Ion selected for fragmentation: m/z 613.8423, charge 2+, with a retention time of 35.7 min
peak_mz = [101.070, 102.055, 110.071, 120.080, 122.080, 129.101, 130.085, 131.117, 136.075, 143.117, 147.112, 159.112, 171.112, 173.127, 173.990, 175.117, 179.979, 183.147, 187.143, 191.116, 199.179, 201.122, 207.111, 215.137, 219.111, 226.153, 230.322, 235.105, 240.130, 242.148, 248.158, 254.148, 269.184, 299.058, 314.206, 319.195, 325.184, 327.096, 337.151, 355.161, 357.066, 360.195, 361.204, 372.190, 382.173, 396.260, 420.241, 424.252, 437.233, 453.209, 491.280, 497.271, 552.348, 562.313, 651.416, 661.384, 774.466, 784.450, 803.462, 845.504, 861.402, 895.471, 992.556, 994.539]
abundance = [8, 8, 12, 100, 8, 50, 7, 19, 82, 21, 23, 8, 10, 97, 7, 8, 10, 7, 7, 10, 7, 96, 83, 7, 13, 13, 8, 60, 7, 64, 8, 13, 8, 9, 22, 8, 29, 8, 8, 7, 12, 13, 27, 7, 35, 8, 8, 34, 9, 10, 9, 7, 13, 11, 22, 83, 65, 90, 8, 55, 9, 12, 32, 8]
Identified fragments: 120.080 [immonium F] | 129.101 [y1-H2O+] | 130.085 [y1-NH3+] | 136.075 [immonium Y] | 143.117 [internal-LG-CO] | 147.112 [y1+] | 171.112 [internal-LG] | 191.116 [internal-FA-CO] | 207.111 [a2+] | 219.111 [internal-FA] | 235.105 [b2+] | 242.148 [internal-ALG] | 248.158 [y2+] | 319.195 [y3+] | 382.173 [b3+] | 420.241 [y4+] | 453.209 [b4+] | 491.280 [y5+] | 661.384 [y7+] | 774.466 [y8+] | 845.504 [y9+]
Suggested sequence: AYFALGLATATK
Confidence: 99%
Monoisotopic mass: 1225.6707 Da | Precursor mass error: -0.5 ppm | Bonds covered: 9 of 11 | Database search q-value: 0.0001 | Protein's organism: Vibrio cholerae | Observed mass: 1225.670 Da | Order not fixed by the main ion series: A1-Y2, G6-L7

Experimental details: Taxon: Vibrio cholerae O1 biovar El Tor str. N16961. Anti-FLAG co-immunoprecipitation from mid-log LB cultures; SP3 cleanup, reduction, alkylation, trypsin digestion; nanoLC on Acclaim PepMap C18 (50 cm) coupled to Q Exactive Plus; Proteome Discoverer SequestHT search. Recorded for this sample: material: cell lysate immunoprecipitate; genotype: wild type with empty vector control; treatment: anti-FLAG pull-down; medium: LB; time: mid-log phase. The proteins underwent trypsin digestion. These are HCD spectra acquired on Q Exactive Plus.